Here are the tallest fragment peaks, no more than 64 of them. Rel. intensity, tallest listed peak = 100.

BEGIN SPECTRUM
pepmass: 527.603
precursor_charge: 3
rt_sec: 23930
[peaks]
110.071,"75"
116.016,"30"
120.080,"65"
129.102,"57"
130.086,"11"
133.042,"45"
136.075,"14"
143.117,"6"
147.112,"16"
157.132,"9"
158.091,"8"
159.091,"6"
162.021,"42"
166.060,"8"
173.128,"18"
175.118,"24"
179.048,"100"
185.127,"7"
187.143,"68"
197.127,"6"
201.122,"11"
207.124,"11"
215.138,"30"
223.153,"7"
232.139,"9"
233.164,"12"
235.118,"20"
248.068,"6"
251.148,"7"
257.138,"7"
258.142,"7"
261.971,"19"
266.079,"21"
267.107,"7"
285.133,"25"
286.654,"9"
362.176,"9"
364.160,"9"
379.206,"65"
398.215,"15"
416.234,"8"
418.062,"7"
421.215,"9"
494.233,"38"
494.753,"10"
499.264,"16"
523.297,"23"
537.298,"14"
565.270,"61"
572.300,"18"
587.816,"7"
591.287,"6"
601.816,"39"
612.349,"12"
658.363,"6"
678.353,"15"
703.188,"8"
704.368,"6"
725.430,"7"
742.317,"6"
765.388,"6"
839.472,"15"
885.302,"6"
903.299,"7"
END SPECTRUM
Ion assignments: y1 = 179.048, immonium H = 110.071, a2 = 187.143, immonium F = 120.080, immonium C(cam) = 133.042, b10²⁺ = 601.816, b2 = 215.138, y2 = 266.079, b4 = 499.264, b7 = 839.472, LFH internal = 398.215, b9²⁺ = 537.298, b5 = 612.349, PHE internal = 364.160, b6 = 725.430, y2-H2O = 248.068, b11²⁺ = 658.363, y6 = 742.317, b2-H2O = 197.127
Sequence: TLFHILNPHELSC[+57.0215], very strong, 99%
PTMs: carbamidomethylation on C13
Molecular formula: C71H109N19O20S
Monoisotopic mass: 1579.7817 Da
Share of listed intensity explained: 44%
Bond coverage: 9 of 12
Residues the ladder does not order: T1-L2, F3-H4, P8-H9

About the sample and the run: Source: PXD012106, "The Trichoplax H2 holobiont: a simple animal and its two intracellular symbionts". Sample species: Trichoplax sp. H2. Proteins were proteolysed with trypsin. Acquisition: HCD on Q Exactive.